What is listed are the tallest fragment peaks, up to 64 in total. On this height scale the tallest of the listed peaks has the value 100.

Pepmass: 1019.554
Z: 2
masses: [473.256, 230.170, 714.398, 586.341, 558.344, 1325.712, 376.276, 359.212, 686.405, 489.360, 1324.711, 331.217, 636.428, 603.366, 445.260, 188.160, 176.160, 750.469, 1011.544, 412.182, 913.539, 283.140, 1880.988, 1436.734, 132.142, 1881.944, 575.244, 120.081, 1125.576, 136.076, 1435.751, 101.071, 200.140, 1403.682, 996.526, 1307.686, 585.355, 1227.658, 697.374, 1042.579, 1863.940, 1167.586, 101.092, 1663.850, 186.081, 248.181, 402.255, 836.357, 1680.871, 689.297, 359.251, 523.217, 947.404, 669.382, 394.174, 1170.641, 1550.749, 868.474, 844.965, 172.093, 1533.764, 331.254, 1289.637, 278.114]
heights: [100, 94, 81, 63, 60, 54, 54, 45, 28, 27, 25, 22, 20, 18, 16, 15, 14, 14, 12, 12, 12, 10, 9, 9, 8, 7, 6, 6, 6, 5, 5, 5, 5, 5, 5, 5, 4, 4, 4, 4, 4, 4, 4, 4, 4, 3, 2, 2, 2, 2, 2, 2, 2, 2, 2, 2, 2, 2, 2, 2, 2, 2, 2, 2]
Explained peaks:
473.256 b2
230.170 cleaved tag
714.398 b4
586.341 b3
558.344 a3
376.276 y1
359.212 b1
686.405 a4
489.360 y2
1324.711 y9
331.217 a1
636.428 y3
445.260 a2
750.469 y4
412.182 PGQE internal
913.539 y5
283.140 QPG internal
575.244 PGQEY internal
120.081 immonium F
1125.576 b8
136.076 immonium Y
1435.751 y10-NH3
101.071 immonium Q
996.526 b7
1307.686 y9-NH3
1227.658 y8
697.374 b4-NH3
1042.579 y6
359.251 y1-NH3
1170.641 y7
868.474 b6
278.114 YN internal
Suggested sequence: [TMT6plex]-ENIQPGQEYNFLK[TMT6plex] (99%)
Monoisotopic mass: 2037.0937 Da; Intensity explained: 78%; Bond coverage: 12 of 12; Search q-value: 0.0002; Order not shown by the fragments: none

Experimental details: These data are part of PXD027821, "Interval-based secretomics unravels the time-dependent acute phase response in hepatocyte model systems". Sample species: Homo sapiens. Conditions of this sample: material: secretome (cell culture supernatant). Protease used: trypsin. Instrument | Q Exactive.